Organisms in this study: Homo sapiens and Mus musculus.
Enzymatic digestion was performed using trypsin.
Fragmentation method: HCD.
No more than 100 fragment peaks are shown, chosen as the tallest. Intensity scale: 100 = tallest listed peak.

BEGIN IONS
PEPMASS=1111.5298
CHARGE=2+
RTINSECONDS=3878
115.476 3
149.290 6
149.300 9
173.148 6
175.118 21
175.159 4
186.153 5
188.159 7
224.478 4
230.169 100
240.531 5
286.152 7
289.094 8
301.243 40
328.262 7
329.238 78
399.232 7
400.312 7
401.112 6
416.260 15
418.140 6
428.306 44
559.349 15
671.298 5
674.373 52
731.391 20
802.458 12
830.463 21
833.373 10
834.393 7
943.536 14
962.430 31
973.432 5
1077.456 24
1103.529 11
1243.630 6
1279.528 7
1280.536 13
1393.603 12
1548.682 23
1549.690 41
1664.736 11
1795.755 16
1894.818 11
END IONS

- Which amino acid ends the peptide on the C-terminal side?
  R = arginine.

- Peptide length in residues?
  It contains 17 residues.

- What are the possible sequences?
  {"(tmt)-VVMDGVISDDEC(cam)QELQR": "99%"}

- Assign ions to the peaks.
  y1 175.118, y3 416.260, y7 962.430, y8 1077.456, y10 1279.528, y13 1548.682, b1 329.238, b2 428.306, b3 559.349, b4 674.373, b5 731.391, b6 830.463, b7 943.536, b12 1549.690, y2-NH3 286.152, y3-NH3 399.232, a1 301.243, a2 400.312, C(cam)Q internal 289.094, EC(cam)Q internal 418.140, tag ion 230.169

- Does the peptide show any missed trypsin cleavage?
  None present.